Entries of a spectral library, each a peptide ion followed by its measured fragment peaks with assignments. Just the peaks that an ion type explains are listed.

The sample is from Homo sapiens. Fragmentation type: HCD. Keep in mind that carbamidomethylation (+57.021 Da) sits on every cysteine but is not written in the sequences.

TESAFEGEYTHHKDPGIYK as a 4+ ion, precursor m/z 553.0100
110.07:45 [Imm-H]
120.08:639 [Imm-F]
129.10:93 [y1-H2O]
130.09:59 [y1-NH3]
131.08:191 [internal SA-CO]
136.08:145 [Imm-Y]
141.07:32 [internal SA-H2O]
147.11:86 [y1]
155.08:36 [internal PG]
159.08:154 [internal SA]
187.07:54 [internal EG]
191.12:87 [internal AF-CO]
203.10:604 [a2]
213.09:32 [b2-H2O]
219.11:49 [internal AF]
231.10:341 [b2]
239.11:25 [internal TH]
249.12:132 [internal FE-CO]
268.17:56 [internal PGI]
270.11:44 [internal DPG]
275.13:22 [internal HH]
277.12:134 [internal FE]
289.17:33 [y5 2+]
292.17:45 [y2-H2O]
300.12:76 [b3-H2O]
306.15:75 [internal SAF]
310.18:234 [y2]
318.13:58 [b3]
334.14:22 [internal FEG]
371.16:131 [b4-H2O]
381.19:29 [internal HKD]
389.17:69 [b4]
431.23:45 [internal PGIY]
435.19:23 [internal ESAF]
453.57:28 [y11 3+]
479.26:51 [y8 2+]
480.28:41 [y4]
508.24:32 [a5]
515.59:41 [y13 3+]
518.22:69 [b5-H2O]
536.23:45 [b5]
547.79:69 [y9 2+]
577.34:999 [y5]
598.32:79 [y10 2+]
607.63:63 [y15 3+]
679.85:144 [y11 2+]
692.36:62 [y6]
744.37:39 [y12 2+]
763.87:37 [y13-H2O 2+]
772.88:445 [y13 2+]
820.46:63 [y7]
828.40:109 [y14-H2O 2+]
837.40:201 [y14 2+]
910.93:147 [y15 2+]
957.52:95 [y8]
1094.58:27 [y9]
Estimated confidence: 0.99